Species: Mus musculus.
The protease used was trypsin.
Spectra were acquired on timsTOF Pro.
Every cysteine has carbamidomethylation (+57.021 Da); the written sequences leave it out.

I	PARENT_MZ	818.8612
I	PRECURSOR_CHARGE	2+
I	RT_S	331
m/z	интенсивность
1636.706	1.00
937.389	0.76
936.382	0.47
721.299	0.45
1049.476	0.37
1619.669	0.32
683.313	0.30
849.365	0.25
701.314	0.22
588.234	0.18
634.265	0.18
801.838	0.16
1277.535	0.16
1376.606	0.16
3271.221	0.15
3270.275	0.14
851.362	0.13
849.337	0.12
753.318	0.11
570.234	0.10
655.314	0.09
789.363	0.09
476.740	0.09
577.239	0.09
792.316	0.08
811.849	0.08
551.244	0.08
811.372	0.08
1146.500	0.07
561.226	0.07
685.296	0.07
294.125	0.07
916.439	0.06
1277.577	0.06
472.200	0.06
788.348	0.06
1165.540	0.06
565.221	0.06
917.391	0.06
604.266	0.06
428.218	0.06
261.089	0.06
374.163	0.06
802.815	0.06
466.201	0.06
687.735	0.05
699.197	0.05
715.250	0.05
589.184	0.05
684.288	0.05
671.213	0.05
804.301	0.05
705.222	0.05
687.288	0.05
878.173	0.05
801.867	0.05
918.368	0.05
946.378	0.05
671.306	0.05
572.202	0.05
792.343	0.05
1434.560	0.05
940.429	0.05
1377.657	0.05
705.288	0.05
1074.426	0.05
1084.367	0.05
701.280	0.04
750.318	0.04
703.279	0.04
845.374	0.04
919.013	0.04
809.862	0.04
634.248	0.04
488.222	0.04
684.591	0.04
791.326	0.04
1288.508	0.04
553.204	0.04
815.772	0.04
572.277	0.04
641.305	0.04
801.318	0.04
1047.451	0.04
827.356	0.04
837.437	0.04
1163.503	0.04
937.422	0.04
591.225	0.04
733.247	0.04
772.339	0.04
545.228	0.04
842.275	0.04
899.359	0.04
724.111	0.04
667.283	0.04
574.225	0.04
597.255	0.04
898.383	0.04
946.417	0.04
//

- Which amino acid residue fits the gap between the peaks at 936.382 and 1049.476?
  The spacing of 113.094 matches leucine or isoleucine (L/I), whose residue mass is 113.084.

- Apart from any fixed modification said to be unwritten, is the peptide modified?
  No reportable modification.

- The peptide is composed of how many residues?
  Number of residues: 16.

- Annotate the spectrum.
  261.089: b(2)
570.234: b(5)-H2O
577.239: y(5)
588.234: b(5)
634.265: y(6)
683.313: b(6)-H2O
684.288: b(6)-NH3
701.314: b(6)
703.279: y(7)-H2O
721.299: y(7)
788.348: b(7)
792.343: y(8)
809.862: precursor-H2O++
827.356: b(8)-H2O
845.374: b(8)
849.365: y(9)
918.368: y(10)-H2O
936.382: y(10)
1049.476: y(11)
1146.500: y(12)-NH3
1163.503: y(12)
1277.577: y(13)
1376.606: y(14)
1636.706: precursor

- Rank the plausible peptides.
  EMVNNLSGASGEEDGK
Estimated confidence: 99%
Alternatives: none close

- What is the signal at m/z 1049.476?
  m/z 1049.476 is y(11): the last 11 residues (LSGASGEEDGK), charge 1+.

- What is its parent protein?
  Protein chibby homolog 2 (Cby2, Q32MG2), residues 326 to 341.

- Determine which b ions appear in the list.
  b2, b5, b6, b7 and b8.

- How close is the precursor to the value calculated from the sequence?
  Against the calculated m/z of 818.8596, the error is +2.0 ppm.